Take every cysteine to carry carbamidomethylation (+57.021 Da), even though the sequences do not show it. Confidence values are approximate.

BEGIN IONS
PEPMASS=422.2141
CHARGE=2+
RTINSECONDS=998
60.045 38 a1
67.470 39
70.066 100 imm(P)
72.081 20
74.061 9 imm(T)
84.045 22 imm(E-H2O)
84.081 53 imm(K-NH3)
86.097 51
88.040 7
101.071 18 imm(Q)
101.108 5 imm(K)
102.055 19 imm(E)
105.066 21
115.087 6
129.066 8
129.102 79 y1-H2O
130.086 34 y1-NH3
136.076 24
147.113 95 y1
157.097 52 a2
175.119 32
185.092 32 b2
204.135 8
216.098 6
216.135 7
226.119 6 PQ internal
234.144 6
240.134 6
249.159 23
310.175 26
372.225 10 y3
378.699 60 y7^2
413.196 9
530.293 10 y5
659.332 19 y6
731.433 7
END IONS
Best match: SPEGTPQK, probability 0.99
Mods: none
Chemical formula: C35H58N10O14
Calculated mass: 842.4134 Da
Error: +0.3 ppm
Bonds covered: 5 of 7
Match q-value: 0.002
Precursor neutral mass: 842.414 Da

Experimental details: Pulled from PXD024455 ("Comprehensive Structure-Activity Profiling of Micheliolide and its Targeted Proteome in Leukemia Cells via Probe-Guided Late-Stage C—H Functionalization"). Organism of origin: Homo sapiens. Experimental condition: strain: M9-ENL1; material: cell lysate; extract: neutravidin pull-down with biotinylated micheliolide probe. Enzyme used for proteolysis: trypsin. Fragmentation was carried out by HCD, with Q Exactive Plus as the instrument.